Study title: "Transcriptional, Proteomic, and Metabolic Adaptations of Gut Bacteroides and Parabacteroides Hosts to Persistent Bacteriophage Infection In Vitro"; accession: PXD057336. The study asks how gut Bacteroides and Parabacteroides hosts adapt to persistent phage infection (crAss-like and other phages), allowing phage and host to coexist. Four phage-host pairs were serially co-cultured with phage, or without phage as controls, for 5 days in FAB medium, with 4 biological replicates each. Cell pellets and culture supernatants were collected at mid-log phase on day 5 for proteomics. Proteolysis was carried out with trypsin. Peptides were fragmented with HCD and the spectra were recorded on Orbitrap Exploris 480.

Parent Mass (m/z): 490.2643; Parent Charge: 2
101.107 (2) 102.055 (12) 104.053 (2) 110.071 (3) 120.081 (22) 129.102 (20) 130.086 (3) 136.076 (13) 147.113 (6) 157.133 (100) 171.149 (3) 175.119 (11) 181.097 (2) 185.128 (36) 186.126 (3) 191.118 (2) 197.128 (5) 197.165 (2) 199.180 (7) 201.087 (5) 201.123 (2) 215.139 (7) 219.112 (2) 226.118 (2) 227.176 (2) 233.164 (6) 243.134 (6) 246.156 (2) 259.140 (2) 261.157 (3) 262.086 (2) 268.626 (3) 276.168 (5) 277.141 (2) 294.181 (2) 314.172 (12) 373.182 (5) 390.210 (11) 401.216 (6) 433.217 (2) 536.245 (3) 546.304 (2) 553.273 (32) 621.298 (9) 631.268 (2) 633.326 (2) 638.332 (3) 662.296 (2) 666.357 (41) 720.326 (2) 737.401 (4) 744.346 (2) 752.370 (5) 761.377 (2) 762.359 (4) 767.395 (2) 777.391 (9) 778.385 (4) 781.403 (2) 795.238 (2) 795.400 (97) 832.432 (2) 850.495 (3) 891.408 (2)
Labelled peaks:
mz,ion
175.119,y1 +R
276.168,y2 +T
390.210,y3 +N
553.273,y4 +Y
277.141,y4^2
666.357,y5 +L
795.400,y6 +E
185.128,b2 +AI
314.172,b3 +E
259.140,y2-NH3
373.182,y3-NH3
536.245,y4-NH3
268.626,y4-NH3^2
777.391,y6-H2O
157.133,a2
215.139,int(IE-CO)
243.134,int(IE)
102.055,imm. E
136.076,imm. Y
Top candidate: AIELYNTR
Conf.: 0.99
PTMs: none
Formula: C43H70N12O14
Calculated monoisotopic mass: 978.5134 Da
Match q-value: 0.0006
Measured neutral mass: 978.514 Da
Order not fixed by the main ion series: A1-I2